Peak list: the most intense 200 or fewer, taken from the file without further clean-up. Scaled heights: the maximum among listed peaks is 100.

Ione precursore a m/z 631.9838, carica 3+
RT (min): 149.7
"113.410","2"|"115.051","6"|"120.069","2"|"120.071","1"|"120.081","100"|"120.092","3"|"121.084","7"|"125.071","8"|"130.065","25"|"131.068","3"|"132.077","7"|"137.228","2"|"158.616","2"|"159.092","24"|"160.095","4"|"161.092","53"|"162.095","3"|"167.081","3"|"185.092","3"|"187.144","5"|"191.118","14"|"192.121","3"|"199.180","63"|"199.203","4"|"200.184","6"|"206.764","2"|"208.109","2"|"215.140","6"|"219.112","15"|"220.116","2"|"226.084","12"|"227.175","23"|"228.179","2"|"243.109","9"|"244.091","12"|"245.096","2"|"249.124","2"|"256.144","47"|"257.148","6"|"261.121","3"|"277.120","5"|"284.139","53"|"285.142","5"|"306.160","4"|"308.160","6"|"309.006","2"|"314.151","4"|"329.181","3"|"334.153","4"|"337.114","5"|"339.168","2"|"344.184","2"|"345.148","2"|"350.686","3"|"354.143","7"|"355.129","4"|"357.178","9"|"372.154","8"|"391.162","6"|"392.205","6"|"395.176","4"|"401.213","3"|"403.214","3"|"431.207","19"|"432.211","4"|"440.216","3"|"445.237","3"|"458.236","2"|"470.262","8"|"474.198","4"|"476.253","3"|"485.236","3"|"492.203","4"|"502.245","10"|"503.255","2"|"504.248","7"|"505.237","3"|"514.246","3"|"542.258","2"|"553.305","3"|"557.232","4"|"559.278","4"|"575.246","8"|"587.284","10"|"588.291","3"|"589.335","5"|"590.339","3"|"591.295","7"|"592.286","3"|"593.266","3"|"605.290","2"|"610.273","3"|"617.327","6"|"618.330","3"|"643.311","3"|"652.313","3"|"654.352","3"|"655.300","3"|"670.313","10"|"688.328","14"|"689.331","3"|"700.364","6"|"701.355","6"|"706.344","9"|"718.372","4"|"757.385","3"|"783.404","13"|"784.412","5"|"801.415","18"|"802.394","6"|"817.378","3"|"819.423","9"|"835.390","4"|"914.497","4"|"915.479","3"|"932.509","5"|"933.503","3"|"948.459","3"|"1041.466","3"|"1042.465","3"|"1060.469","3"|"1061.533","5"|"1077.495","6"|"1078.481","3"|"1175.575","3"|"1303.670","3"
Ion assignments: 161.09 [y2], 308.16 [y3], 591.30 [y5], 227.18 [b2], 470.26 [b5], 617.33 [b6], 718.37 [b7], 819.42 [b8], 932.51 [b9], 1061.53 [b10], 1175.58 [b11], 1303.67 [b12], 700.36 [b7-H2O], 801.42 [b8-H2O], 914.50 [b9-H2O], 199.18 [a2], 589.34 [a6], 226.08 [internal GGE-H2O], 244.09 [internal GGE], 339.17 [internal IEN-H2O], 344.18 [internal TIE], 354.14 [internal ENQ-H2O], 357.18 [internal IEN], 372.15 [internal ENQ], 391.16 [internal GGEF], 431.21 [internal PWF], 485.24 [internal IENQ], 502.25 [internal PWFA], 120.08 [immonium F], 159.09 [immonium W], 121.08 [immonium F iso1], 160.10 [immonium W iso1], 162.10 [y2 iso1], 200.18 [a2 iso1], 228.18 [b2 iso1], 245.10 [internal GGE iso1], 432.21 [internal PWF iso1], 590.34 [a6 iso1], 618.33 [b6 iso1]
Possible sequences:
* IIGGEFTTIENQPWFAA	99%
Modifications: none; Share of listed intensity explained: 49%; Protein's organism: Homo sapiens; Order taken from the database: G3-E5, P13-W14

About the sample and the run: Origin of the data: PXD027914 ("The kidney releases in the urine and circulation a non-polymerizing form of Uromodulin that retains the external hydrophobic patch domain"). The sample was sourced from Homo sapiens. Experimental condition: material: urine; method: Orbitrap Exploris 480, FAIMS 3 compensation voltages, 180 min gradient. Protein cleavage by trypsin. Fragmentation | HCD.